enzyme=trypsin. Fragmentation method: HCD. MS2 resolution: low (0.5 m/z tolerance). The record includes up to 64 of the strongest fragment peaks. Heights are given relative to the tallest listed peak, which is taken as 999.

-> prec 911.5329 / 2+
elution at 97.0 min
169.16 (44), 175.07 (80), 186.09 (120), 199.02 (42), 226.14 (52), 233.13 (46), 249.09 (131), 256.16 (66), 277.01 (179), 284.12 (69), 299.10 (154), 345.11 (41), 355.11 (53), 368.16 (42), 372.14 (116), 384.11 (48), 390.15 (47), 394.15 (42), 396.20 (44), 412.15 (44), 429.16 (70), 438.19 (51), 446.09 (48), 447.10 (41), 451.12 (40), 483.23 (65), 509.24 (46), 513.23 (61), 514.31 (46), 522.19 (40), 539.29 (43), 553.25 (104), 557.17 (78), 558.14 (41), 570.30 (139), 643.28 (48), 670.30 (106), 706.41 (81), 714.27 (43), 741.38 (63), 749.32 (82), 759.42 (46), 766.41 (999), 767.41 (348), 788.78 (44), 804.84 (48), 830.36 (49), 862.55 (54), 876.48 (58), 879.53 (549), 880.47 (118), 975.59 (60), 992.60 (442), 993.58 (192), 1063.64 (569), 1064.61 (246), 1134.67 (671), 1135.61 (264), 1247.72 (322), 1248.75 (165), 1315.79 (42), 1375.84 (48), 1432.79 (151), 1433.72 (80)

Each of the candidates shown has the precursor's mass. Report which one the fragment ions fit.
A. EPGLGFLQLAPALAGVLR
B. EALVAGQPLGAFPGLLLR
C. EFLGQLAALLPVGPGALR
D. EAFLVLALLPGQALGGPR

Choose C, EFLGQLAALLPVGPGALR. Ion types: b and y; matched: 3 for A, 5 for B, 16 for C and 3 for D.

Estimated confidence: secure, 99%
Peak identities:
175.07 y1+
513.23 y5+
570.30 y6+
766.41 y8+
879.53 y9+
992.60 y10+
1063.64 y11+
1134.67 y12+
1247.72 y13+
1375.84 y14+
1432.79 y15+
277.01 b2+
390.15 b3+
759.42 b7+
830.36 b8+
553.25 y6-NH3+
749.32 y8-NH3+
862.55 y9-NH3+
975.59 y10-NH3+
372.14 b3-H2O+
429.16 b4-H2O+
557.17 b5-H2O+
670.30 b6-H2O+
741.38 b7-H2O+
249.09 a2+
767.41 y8+ 13C
880.47 y9+ 13C
993.58 y10+ 13C
1064.61 y11+ 13C
1248.75 y13+ 13C
1433.72 y15+ 13C